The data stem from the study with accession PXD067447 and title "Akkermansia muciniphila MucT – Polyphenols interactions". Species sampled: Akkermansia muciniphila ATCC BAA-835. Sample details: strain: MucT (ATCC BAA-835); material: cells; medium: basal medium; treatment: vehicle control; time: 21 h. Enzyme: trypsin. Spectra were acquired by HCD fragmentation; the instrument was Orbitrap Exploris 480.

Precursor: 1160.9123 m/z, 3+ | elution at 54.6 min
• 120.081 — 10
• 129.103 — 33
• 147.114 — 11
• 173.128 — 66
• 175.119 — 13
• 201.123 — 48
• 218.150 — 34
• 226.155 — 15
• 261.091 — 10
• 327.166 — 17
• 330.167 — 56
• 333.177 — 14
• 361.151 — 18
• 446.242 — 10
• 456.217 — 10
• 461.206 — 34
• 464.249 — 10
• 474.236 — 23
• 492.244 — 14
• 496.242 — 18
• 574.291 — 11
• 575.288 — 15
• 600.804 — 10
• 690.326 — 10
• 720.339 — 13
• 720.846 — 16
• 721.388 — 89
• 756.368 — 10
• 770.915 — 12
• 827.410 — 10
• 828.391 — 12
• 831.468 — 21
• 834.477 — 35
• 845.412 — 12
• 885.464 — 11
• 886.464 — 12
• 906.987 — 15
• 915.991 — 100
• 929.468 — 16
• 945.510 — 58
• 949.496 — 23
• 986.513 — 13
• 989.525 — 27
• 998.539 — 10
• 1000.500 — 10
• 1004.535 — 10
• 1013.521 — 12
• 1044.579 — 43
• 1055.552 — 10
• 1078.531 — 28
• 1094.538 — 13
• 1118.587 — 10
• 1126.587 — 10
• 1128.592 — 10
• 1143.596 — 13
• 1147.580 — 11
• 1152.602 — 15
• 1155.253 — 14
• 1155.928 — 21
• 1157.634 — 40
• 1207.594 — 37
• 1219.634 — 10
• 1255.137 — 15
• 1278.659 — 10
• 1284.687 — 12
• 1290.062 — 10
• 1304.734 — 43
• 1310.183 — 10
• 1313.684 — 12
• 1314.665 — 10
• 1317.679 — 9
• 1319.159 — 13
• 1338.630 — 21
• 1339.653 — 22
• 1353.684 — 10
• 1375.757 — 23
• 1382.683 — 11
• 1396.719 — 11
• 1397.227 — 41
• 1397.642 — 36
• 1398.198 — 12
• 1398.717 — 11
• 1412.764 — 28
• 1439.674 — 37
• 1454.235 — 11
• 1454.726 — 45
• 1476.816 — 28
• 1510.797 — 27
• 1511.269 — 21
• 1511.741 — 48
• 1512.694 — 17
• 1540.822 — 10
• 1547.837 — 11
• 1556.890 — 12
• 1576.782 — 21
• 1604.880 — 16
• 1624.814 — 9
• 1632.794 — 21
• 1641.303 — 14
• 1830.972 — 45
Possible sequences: {"TVEMLDGVQARLVGAMGELATMEEDLPKYDAK": 0.99}
Elemental formula: C149H246N38O51S3; Precursor mass error: +4.7 ppm; Matched intensity: 37%; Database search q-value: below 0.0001; Protein: Corrinoid adenosyltransferase (Amuc_0913, B2UQL0); Protein positions: 53-84; Precursor neutral mass: 3479.715 Da
Assignments: 721.39 (y6); 173.13 (a2); 330.17 (b3); 201.12 (b2); 1439.67 (y12); 1207.59 (y10); 834.48 (y7); 461.21 (b4); 218.15 (y2); 129.10 (y1-H2O); 1412.76 (b13); 1078.53 (y9); 949.50 (y8); 1338.63 (y11); 496.24 (y4); 929.47 (b18^2+); 720.85 (y12^2+ isotope); 575.29 (PKYDA internal); 333.18 (y3); 720.34 (y12^2+); 845.41 (b8); 770.92 (b15^2+); 1313.68 (b12); 147.11 (y1); 1396.72 (y26^2+); 574.29 (b5); 1454.24 (y27^2+); 827.41 (b8-H2O); 1540.82 (b15); 600.80 (b11^2+)
Likely interfering peptide: SGISFPEGATAFLVNGNSSLVVR, charge 2, m/z 1161.61; its peaks: 175.12 (y1); 492.24 (b5); 831.47 (y8); 945.51 (y9); 1044.58 (y10); 1304.73 (y12); 1476.82 (y14); 1604.88 (y16); 1830.97 (y18)